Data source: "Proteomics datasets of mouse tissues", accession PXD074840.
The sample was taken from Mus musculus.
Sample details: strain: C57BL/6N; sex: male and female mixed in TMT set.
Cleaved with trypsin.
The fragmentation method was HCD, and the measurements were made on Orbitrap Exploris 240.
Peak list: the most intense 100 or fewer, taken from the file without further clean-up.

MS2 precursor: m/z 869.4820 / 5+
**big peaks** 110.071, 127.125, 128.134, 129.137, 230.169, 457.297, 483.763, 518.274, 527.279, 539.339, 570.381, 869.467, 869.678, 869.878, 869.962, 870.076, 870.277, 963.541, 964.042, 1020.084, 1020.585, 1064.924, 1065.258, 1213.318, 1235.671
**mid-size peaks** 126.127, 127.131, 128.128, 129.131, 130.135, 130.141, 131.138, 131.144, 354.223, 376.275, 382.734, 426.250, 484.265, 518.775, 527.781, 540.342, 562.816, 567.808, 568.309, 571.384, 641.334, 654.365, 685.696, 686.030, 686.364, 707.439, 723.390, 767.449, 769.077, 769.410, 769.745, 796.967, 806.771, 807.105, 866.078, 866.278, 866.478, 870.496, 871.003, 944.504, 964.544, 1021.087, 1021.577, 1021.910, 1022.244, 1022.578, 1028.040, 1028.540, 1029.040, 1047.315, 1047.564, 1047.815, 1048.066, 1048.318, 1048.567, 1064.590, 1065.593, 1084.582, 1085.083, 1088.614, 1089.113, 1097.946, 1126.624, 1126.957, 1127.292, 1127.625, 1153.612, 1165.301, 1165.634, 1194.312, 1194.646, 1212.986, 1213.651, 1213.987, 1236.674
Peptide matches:
1. (tmt)-NIIHGSDSVESAEK(tmt)EIHLWFK(tmt)PEELIDYK(tmt)	99%
Elemental formula: C188[13C]16H316N42[15N]4O57 | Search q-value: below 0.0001
Ions assigned: 376.275 (y1); 539.339 (y2); 654.365 (y3); 767.449 (y4); 1235.671 (y8); 796.967 (y9^2); 963.541 (y11^2); 1020.084 (y12^2); 1088.614 (y13^2); 1064.590 (y20^3); 1126.624 (y22^3); 1212.986 (y25^3); 457.297 (b2); 570.381 (b3); 707.439 (b4); 354.223 (b4^2); 382.734 (b5^2); 426.250 (b6^2); 483.763 (b7^2); 527.279 (b8^2); 641.334 (b10^2); 1028.040 (b15^2); 685.696 (b15^3); 1084.582 (b16^2); 723.390 (b16^3); 769.077 (b17^3); 806.771 (b18^3); 518.274 (b8-H2O^2); 567.808 (b9-H2O^2); 866.078 (p-NH3^5); 110.071 (imm. H); 230.169 (intact tag); 126.127 (tag reporter); 127.125 (tag reporter); 127.131 (tag reporter); 128.128 (tag reporter); 128.134 (tag reporter); 129.131 (tag reporter); 129.137 (tag reporter); 130.135 (tag reporter); 130.141 (tag reporter); 131.138 (tag reporter); 131.144 (tag reporter); 484.265 (b7^2+i); 518.775 (b8-H2O^2+i); 527.781 (b8^2+i); 540.342 (y2+i); 568.309 (b9-H2O^2+i); 571.384 (b3+i); 686.030 (b15^3+i); 686.364 (b15^3+2i); 769.410 (b17^3+i); 769.745 (b17^3+2i); 807.105 (b18^3+i); 866.278 (p-NH3^5+i); 866.478 (p-NH3^5+2i); 964.042 (y11^2+i); 964.544 (y11^2+2i); 1020.585 (y12^2+i); 1021.087 (y12^2+2i); 1028.540 (b15^2+i); 1029.040 (b15^2+2i); 1064.924 (y20^3+i); 1065.258 (y20^3+2i); 1065.593 (y20^3+3i); 1085.083 (b16^2+i); 1089.113 (y13^2+i); 1126.957 (y22^3+i); 1127.292 (y22^3+2i); 1127.625 (y22^3+3i); 1213.318 (y25^3+i); 1213.651 (y25^3+2i); 1213.987 (y25^3+3i); 1236.674 (y8+i)